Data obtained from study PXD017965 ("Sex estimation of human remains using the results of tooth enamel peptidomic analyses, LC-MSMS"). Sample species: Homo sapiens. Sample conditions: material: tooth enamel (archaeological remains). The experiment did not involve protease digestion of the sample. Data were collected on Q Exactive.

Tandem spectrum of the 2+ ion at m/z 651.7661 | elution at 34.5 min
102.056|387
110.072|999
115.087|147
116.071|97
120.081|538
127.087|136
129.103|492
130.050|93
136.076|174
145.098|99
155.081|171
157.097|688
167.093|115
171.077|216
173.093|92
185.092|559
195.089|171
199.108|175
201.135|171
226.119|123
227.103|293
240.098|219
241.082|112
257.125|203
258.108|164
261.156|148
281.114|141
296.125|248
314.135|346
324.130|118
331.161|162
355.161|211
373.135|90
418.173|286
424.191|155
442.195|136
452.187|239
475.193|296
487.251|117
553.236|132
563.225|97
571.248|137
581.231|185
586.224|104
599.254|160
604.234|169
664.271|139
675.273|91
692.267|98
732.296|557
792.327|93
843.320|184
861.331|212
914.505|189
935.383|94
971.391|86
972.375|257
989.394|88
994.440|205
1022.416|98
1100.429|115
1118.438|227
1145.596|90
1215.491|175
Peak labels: 102.056 imm E, 110.072 imm H, 120.081 imm F, 157.097 a2, 167.093 int(GH-CO), 185.092 b2, 195.089 int(GH), 199.108 int(PE-CO), 227.103 int(PE), 240.098 int(EQ-H2O), 258.108 int(EQ), 281.114 y2, 296.125 b3-H2O, 314.135 b3, 324.130 int(EGH), 355.161 int(PEQ), 418.173 y3, 442.195 b4, 475.193 y4, 586.224 y5-H2O, 604.234 y5, 675.273 y6, 732.296 y7, 843.320 y8-H2O, 861.331 y8, 971.391 y9-H2O, 972.375 y9-NH3, 989.394 y9, 1022.416 b10, 1100.429 y10-H2O, 1118.438 y10, 1215.491 y11
Peptide matches:
- SPEQEGAEGHFD	99%
Formula: C54H75N15O23; Theoretical neutral mass: 1301.5160 Da; Mass error: +1.2 ppm; Share of listed intensity explained: 64%; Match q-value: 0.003; Species: Homo sapiens